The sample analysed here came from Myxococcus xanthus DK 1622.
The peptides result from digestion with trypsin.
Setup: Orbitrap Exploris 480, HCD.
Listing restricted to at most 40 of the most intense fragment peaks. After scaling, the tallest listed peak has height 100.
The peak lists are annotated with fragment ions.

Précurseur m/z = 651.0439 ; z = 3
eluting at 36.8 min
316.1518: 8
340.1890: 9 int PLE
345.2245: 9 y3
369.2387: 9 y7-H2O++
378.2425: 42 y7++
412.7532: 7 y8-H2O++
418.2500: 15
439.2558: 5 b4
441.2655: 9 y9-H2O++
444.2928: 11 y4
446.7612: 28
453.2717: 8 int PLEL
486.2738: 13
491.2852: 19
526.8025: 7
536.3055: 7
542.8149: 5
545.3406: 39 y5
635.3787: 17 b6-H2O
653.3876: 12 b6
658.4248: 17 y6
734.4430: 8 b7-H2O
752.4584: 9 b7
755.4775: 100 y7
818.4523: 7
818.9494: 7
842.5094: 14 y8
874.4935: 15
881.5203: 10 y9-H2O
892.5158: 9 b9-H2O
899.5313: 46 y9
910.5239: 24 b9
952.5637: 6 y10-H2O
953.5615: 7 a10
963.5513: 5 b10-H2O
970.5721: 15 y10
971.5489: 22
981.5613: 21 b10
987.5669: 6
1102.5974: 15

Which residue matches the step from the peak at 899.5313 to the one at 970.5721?
The spacing comes out at 71.0408. That corresponds to alanine (A), residue mass 71.0371.

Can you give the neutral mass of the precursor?
1950.110 Da = 3 × (m/z − 1.00728).

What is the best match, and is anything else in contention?
1) VPLELTVTGAAGSPLTVLGR [very high, 99%]
Likely co-fragmented peptide: SLDLDSIIAEVK [z=2] - b3 316.1518, y8 874.4935, y9 987.5669, y10 1102.5974